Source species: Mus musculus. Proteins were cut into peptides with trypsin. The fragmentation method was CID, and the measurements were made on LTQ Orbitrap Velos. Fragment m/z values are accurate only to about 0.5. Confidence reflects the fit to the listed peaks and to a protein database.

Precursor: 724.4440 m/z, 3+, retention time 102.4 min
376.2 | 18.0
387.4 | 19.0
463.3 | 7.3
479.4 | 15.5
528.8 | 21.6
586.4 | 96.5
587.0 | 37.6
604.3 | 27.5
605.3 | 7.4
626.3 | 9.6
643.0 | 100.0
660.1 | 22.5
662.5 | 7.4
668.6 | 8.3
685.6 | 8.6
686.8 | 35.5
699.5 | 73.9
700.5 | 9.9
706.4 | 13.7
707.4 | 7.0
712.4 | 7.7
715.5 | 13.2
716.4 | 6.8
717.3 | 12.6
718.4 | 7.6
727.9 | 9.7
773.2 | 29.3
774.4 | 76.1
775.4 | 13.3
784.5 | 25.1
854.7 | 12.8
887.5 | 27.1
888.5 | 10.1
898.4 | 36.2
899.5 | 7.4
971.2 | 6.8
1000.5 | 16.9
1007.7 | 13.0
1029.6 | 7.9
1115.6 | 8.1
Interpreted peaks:
- y1 +K[+229.1629], 376.2
- y2 +C[+125.0477], 604.3
- y3 +I, 717.3
- y4 +G, 774.4
- y5 +I, 887.5
- y6 +I, 1000.5
- y7 +D, 1115.6
- b3^2+ +[+229.1629]-AK[+229.1629]D, 387.4
- b5^2+ +AL, 479.4
- b6^2+ +V, 528.8
- b7^2+ +D, 586.4
- b8^2+ +I, 643.0
- b9^2+ +I, 699.5
- b10^2+ +G, 727.9
- b11^2+ +I, 784.5
- b12^2+ +C[+125.0477], 898.4
- y2 13C, 605.3
- y3 13C, 718.4
- y4 13C, 775.4
- y5 13C, 888.5
Best hit: [+229.1629]-AK[+229.1629]DALVDIIGIC[+125.0477]K[+229.1629] (confidence 99%)
Chemical formula: C90[13C]12H174N19[15N]3O26S
Error: +4.5 ppm
Explained intensity: 70%
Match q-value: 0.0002
Protein: Replication protein A 70 kDa DNA-binding subunit (Rpa1, Q8VEE4)
Taxon: Mus musculus
Residues whose order the peaks leave open: A1-D3, A4-L5